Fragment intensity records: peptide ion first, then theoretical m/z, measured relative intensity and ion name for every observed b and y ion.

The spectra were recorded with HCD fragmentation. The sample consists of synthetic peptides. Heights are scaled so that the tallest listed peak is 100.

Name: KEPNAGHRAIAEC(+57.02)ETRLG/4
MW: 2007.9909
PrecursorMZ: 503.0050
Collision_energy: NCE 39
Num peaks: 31
189.123 6 y2
258.145 10 b2
297.491 6 b8+++
321.170 9 b9+++
345.224 15 y3
355.198 3 b3
358.865 5 b10+++
368.176 4 y6++
382.544 4 b11+++
425.558 3 b12+++
425.887 2 y11+++
445.733 5 b8++
446.272 100 y4
469.241 10 b4
481.252 16 b9++
537.794 18 b10++
540.278 3 b5
573.312 18 b11++
575.315 67 y5
597.299 2 b6
637.834 12 b12++
638.327 12 y11++
706.857 6 y12++
734.358 2 b7
735.345 55 y6
770.886 5 y14++
782.370 3 b14++
827.908 6 y15++
864.388 8 y7
935.425 4 y8
1119.546 2 y10

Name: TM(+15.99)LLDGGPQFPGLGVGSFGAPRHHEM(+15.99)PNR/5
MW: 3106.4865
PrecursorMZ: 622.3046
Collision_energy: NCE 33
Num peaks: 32
175.119 21 y1
249.090 28 b2
362.174 40 b3
386.215 6 y3
400.179 3 y6++
475.258 13 b4
488.902 7 y12+++
517.913 6 y13+++
533.250 11 y4
536.920 22 y14+++
569.943 7 y15+++
588.950 19 y16+++
590.285 19 b5
595.286 27 y9++
626.644 12 y17+++
630.804 4 y10++
645.652 12 y18+++
647.307 9 b6
659.315 40 y11++
678.003 100 y19+++
704.328 45 b7
727.025 10 y20+++
732.849 20 y12++
776.365 22 y13++
801.381 6 b8
804.876 95 y14++
854.410 18 y15++
882.921 56 y16++
929.440 23 b9
939.463 15 y17++
967.974 21 y18++
1016.500 8 y19++

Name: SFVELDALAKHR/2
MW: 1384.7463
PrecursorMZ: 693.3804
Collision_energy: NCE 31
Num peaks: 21
175.119 32 y1
235.108 99 b2
312.178 32 y2
334.176 42 b3
348.219 4 y6++
405.733 4 y7++
440.273 21 y3
462.275 18 y8++
463.219 35 b4
511.310 43 y4
526.796 28 y9++
576.330 65 y10++
624.394 27 y5
649.864 9 y11++
691.330 7 b6
695.431 54 y6
762.367 8 b7
810.458 100 y7
923.542 65 y8
1052.585 83 y9
1151.653 33 y10

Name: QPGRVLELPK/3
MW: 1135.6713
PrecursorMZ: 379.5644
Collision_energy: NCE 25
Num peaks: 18
122.586 1 y2++
147.113 15 y1
179.128 1 y3++
243.650 1 y4++
244.166 100 y2
300.192 3 y5++
349.726 1 y6++
357.250 22 y3
427.777 4 y7++
447.264 1 b8++
456.287 23 y8++
486.292 54 y4
495.790 33 b9++
504.814 14 y9++
599.376 12 y5
698.445 5 y6
780.436 1 b7
893.520 1 b8

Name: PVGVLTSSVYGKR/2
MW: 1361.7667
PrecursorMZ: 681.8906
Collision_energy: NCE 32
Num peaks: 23
175.119 15 y1
197.128 34 b2
254.150 57 b3
303.214 1 y2
353.218 49 b4
360.235 6 y3
449.243 2 y8++
466.302 13 b5
505.785 6 y9++
523.299 10 y4
555.319 2 y10++
567.350 3 b6
583.830 18 y11++
622.367 6 y5
633.364 9 y12++
709.399 13 y6
741.414 1 b8
796.431 38 y7
897.479 87 y8
1010.563 100 y9
1109.631 12 y10
1166.653 93 y11
1265.721 14 y12

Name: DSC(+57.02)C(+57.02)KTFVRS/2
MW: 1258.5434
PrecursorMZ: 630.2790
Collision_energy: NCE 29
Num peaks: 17
106.050 9 y1
203.066 5 b2
262.151 23 y2
361.219 12 y3
363.097 14 b3
449.234 11 y7++
508.288 32 y4
523.128 7 b4
529.250 61 y8++
572.766 100 y9++
577.758 34 b9++
609.336 64 y5
737.430 32 y6
752.270 8 b6
897.461 38 y7
998.407 7 b8
1057.492 18 y8

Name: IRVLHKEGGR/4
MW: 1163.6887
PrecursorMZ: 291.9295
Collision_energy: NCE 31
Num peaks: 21
135.600 2 b2++
145.085 1 y3++
175.119 19 y1
228.458 6 y6+++
232.140 15 y2
270.192 82 b2
273.653 12 y5++
289.162 73 y3
310.206 2 b5++
342.183 64 y6++
351.209 19 y9+++
369.261 57 b3
374.253 2 b6++
398.725 5 y7++
418.204 100 y4
448.259 2 y8++
482.345 9 b4
546.299 73 y5
619.404 3 b5
683.358 4 y6
796.442 1 y7

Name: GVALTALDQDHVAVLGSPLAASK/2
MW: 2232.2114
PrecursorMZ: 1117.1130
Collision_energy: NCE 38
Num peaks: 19
147.113 34 y1
157.097 50 b2
228.134 100 b3
234.145 65 y2
305.182 51 y3
341.218 12 b4
376.219 49 y4
513.303 15 b6
586.356 62 y6
673.388 8 y7
730.409 23 y8
843.493 24 y9
942.562 13 y10
984.500 9 b10
1013.599 22 y11
1121.559 25 b11
1220.627 20 b12
1291.664 16 b13
1390.733 10 b14